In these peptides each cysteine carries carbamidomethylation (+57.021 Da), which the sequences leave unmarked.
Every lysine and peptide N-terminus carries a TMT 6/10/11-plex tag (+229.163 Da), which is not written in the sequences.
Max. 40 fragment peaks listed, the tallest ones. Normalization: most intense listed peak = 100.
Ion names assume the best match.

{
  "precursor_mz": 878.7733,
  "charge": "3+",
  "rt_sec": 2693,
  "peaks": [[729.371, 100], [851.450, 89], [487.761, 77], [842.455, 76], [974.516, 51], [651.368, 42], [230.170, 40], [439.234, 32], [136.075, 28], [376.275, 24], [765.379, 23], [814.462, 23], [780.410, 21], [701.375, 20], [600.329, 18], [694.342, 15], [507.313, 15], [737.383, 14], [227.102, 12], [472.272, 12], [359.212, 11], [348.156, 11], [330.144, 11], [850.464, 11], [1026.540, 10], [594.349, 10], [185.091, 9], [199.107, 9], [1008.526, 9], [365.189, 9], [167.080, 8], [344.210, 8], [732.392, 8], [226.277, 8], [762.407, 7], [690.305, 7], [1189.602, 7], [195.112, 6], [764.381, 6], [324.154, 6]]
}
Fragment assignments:
| m/z | ion |
|---|---|
| 376.275 | y1 +K |
| 507.313 | y2 +M |
| 594.349 | y3 +S |
| 651.368 | y4 +G |
| 780.410 | y5 +E |
| 439.234 | y6++ +P |
| 974.516 | y7 +P |
| 487.761 | y7++ |
| 344.210 | b1 +N |
| 472.272 | b2 +Q |
| 600.329 | b3 +Q |
| 729.371 | b4 +E |
| 842.455 | b5 +I |
| 1026.540 | b7 +PS |
| 1189.602 | b8 +Y |
| 762.407 | y5-H2O |
| 1008.526 | b7-H2O |
| 701.375 | a4 |
| 814.462 | a5 |
| 167.080 | int(PS-H2O) |
| 185.091 | int(PS) |
| 195.112 | int(PP) |
| 199.107 | int(EP-CO) |
| 227.102 | int(EP) |
| 324.154 | int(EPP) |
| 330.144 | int(PSY-H2O) |
| 348.156 | int(PSY) |
| 690.305 | int(PSYLND) |
| 136.075 | immonium Y |
| 230.170 | tag ion |
Candidate sequences:
1) NQQEIPSYLNDEPPEGSMK (confident, 99%)
Mods: only the fixed ones
Chemical formula: C108[13C]8H182N26[15N]2O39S
Monoisotopic mass: 2633.3049 Da
Precursor error: -2.6 ppm
Backbone bonds with an ion: 14 of 18
Measured neutral mass: 2633.298 Da
Order taken from the database: P6-S7, L9-E12

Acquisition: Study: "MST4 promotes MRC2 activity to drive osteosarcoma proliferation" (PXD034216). Derived from Homo sapiens. Recorded for this sample: strain: SaOS-2; material: osteosarcoma cells; tmt mix: MST4 overexpression and empty vector control, three replicates each. Enzymatic digestion was performed using trypsin. Acquisition details: instrument Orbitrap Fusion, fragmentation HCD.